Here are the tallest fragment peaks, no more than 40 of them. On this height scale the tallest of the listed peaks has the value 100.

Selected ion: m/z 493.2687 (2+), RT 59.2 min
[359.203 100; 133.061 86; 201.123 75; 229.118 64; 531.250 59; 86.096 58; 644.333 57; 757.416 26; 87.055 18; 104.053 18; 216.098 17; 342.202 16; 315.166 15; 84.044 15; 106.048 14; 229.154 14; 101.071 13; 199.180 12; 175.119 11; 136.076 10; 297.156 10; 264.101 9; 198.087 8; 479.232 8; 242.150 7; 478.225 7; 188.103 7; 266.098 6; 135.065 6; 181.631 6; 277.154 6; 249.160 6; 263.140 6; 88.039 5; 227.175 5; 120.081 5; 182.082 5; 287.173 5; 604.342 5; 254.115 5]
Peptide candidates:
- DLLLGDPSR 0.99
Calculated monoisotopic mass: 984.5240 Da
Error: -1.2 ppm
Cleavages seen: 5 of 8
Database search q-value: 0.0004
Precursor neutral mass: 984.523 Da
Order not fixed by the main ion series: D1-L2, G5-D6, P7-S8
Peak labels:
mz,ion
86.10,imm(L/I)
88.04,a1+
175.12,y1+
199.18,int(LL-CO)
201.12,a2+
227.18,int(LL)
229.12,b2+
342.20,b3+
359.20,y3+
531.25,y5+
644.33,y6+
757.42,y7+

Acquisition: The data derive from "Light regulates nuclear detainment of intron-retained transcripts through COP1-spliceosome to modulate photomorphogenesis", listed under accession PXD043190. The biological material was derived from Arabidopsis thaliana. Experimental condition: genotype: DCS2 overexpression (YFP tag); treatment: immunoprecipitation bait DCS2 (YFP tag). Peptides were generated by digestion with trypsin. Instrument: Orbitrap Fusion, HCD.